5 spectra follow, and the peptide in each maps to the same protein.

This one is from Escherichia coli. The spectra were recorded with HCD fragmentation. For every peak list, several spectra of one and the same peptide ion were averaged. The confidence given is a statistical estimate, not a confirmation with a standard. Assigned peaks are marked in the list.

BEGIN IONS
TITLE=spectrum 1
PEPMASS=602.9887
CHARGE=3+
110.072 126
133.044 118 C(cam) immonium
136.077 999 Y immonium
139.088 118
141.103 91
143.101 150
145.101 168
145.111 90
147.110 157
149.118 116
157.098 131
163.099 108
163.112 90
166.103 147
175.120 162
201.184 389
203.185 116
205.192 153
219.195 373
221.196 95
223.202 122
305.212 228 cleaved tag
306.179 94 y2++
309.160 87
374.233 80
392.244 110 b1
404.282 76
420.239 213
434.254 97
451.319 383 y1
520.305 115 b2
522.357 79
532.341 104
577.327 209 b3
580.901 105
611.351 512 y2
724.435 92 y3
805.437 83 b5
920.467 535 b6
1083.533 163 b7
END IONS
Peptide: [+304.2054]-SQGLDDYIC[+57.0215]K[+304.2054]
Confidence: 99%

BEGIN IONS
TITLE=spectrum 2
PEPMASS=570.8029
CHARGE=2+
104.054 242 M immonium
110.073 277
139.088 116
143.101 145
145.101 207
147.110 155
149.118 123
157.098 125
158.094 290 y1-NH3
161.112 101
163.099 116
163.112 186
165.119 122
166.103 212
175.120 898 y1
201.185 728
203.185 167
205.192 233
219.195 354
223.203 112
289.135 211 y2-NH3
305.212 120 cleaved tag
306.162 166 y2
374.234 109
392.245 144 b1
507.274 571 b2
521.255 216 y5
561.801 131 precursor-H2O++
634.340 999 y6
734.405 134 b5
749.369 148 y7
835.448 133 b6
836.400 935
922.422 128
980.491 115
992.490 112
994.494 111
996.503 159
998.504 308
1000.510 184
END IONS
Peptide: [+304.2054]-SDLGGTMR
Confidence: 99%

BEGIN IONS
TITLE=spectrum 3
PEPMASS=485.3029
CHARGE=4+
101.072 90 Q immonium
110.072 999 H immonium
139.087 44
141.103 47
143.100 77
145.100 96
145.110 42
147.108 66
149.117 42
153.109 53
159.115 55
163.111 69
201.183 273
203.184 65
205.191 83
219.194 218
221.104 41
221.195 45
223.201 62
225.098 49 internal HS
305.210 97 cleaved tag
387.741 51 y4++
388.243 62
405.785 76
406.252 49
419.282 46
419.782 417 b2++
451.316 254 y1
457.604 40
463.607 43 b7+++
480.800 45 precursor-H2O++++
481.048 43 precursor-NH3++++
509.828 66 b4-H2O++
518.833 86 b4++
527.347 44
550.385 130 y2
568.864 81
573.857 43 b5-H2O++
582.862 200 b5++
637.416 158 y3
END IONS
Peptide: [+304.2054]-TK[+304.2054]PTQHSVK[+304.2054]
Confidence: 99%

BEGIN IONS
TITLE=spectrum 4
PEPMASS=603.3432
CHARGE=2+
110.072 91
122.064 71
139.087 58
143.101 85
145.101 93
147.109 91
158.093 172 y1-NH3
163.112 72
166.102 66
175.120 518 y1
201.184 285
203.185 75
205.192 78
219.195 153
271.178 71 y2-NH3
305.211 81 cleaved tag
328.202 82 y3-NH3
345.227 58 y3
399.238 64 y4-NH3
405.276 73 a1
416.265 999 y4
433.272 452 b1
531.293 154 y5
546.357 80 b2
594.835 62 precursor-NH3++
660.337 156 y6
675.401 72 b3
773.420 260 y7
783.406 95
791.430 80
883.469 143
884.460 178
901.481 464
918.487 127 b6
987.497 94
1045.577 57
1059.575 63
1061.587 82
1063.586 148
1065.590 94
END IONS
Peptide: [+304.2054]-QIEDAGLR
Confidence: 99%

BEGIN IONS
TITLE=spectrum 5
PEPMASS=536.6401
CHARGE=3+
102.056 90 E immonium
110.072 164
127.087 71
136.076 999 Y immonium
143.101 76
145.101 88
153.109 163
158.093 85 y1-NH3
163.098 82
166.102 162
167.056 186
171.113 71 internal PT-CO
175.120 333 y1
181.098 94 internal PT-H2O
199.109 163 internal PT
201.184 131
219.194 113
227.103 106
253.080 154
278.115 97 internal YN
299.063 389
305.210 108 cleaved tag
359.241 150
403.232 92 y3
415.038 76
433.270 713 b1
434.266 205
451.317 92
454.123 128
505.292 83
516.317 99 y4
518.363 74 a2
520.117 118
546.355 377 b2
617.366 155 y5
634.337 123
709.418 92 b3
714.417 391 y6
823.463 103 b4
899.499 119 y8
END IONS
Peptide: [+304.2054]-QLYNAPTIVER
Confidence: 99%

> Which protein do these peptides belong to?
CTP synthase (pyrG, P0A7E5).

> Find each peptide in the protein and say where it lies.
TKPTQHSVK (188-196), SQGLDDYICK (253-262), SDLGGTMR (433-440), QLYNAPTIVER (456-466), QIEDAGLR (480-487).

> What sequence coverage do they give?
8% of the sequence (46 out of 545 residues).